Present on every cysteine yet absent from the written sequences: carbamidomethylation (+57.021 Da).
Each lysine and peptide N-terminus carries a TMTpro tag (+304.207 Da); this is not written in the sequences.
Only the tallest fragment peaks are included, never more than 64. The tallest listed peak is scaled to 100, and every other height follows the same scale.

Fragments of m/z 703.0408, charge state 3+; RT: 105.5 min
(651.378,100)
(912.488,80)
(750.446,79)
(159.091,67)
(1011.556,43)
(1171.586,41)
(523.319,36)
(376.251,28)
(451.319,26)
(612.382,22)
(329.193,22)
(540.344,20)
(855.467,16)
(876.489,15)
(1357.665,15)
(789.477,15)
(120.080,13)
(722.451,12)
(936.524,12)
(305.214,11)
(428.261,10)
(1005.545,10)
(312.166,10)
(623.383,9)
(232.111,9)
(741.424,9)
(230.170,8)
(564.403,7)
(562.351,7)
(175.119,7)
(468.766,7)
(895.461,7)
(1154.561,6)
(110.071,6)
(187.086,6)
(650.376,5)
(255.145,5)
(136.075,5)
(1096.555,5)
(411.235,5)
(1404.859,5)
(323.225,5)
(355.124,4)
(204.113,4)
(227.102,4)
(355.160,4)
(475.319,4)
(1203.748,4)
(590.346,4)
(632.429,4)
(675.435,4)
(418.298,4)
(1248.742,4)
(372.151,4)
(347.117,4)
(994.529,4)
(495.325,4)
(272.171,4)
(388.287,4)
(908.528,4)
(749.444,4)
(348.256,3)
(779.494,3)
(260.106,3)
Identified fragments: 175.119 = y1 | 272.171 = y2 | 329.193 = y3 | 428.261 = y4 | 612.382 = y6 | 741.424 = y7 | 855.467 = y8 | 912.488 = y9 | 1011.556 = y10 | 1171.586 = y11 | 1357.665 = y12 | 376.251 = b1 | 523.319 = b2 | 651.378 = b3 | 750.446 = b4 | 936.524 = b5 | 1096.555 = b6 | 255.145 = y2-NH3 | 312.166 = y3-NH3 | 411.235 = y4-NH3 | 895.461 = y9-NH3 | 994.529 = y10-NH3 | 1154.561 = y11-NH3 | 348.256 = a1 | 495.325 = a2 | 623.383 = a3 | 722.451 = a4 | 908.528 = a5 | 232.111 = int. CV-CO | 260.106 = int. CV | 347.117 = int. WC | 372.151 = int. GNEA | 120.080 = imm F | 159.091 = imm W | 305.214 = intact tag
Assignment: AFQVWCVGNEALVGPR, 0.99
Modifications: only the fixed ones
Formula: C89[13C]7H148N24[15N]2O25S
Monoisotopic mass: 2106.1005 Da
Error: +0.0 ppm
Intensity explained: 78%
Cleavages seen: 14 of 15
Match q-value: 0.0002
Measured neutral mass: 2106.101 Da
Residues whose order the peaks leave open: A11-L12

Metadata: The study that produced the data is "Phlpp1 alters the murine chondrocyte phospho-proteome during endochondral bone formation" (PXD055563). Biological source: Mus musculus. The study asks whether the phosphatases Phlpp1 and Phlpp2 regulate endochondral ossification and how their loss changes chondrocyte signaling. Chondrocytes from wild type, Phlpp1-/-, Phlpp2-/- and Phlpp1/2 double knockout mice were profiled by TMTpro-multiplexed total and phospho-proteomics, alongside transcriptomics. Sample details: material: chondrocytes; extract: total protein (unenriched); fraction: 03. Proteins were cut into peptides with trypsin. Tandem mass spectra were obtained on Orbitrap Fusion Lumos.